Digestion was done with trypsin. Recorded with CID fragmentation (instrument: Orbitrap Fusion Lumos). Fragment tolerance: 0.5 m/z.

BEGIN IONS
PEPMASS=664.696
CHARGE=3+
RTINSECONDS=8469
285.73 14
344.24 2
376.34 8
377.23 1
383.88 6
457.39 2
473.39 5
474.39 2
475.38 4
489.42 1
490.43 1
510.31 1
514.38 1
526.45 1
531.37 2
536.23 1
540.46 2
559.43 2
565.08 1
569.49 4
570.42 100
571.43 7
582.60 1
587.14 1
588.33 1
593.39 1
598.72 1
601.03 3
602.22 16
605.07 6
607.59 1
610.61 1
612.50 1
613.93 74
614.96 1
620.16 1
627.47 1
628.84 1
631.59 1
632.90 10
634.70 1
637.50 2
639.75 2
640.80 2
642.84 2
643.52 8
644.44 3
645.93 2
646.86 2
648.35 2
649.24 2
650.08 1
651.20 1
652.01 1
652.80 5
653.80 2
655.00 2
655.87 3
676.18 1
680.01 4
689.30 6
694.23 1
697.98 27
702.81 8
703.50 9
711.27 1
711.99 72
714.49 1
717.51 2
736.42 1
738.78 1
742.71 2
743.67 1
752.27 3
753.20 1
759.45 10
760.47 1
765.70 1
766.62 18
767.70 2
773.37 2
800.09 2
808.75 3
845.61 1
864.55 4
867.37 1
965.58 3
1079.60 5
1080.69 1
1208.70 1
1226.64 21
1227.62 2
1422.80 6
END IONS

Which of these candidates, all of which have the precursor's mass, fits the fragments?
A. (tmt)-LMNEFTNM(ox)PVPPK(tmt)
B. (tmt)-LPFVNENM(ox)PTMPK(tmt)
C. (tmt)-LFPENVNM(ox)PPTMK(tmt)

Which one? A, (tmt)-LMNEFTNM(ox)PVPPK(tmt).

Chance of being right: 99%
Fragment annotation: 285.73 is y3++, 376.34 is y1, 377.23 is y1 isotope, 383.88 is y5++, 457.39 is y6++, 473.39 is y2, 531.37 is b7-H2O++, 540.46 is b7++, 570.42 is y3, 605.07 is b8-H2O++, 613.93 is b8++, 702.81 is y10++ or b10-H2O++, 711.99 is b10++, 766.62 is y5, 767.70 is y5 isotope, 864.55 is b5, 965.58 is b6, 1079.60 is b7, 1080.69 is b7 isotope, 1226.64 is b8, 1227.62 is b8 isotope, 1422.80 is b10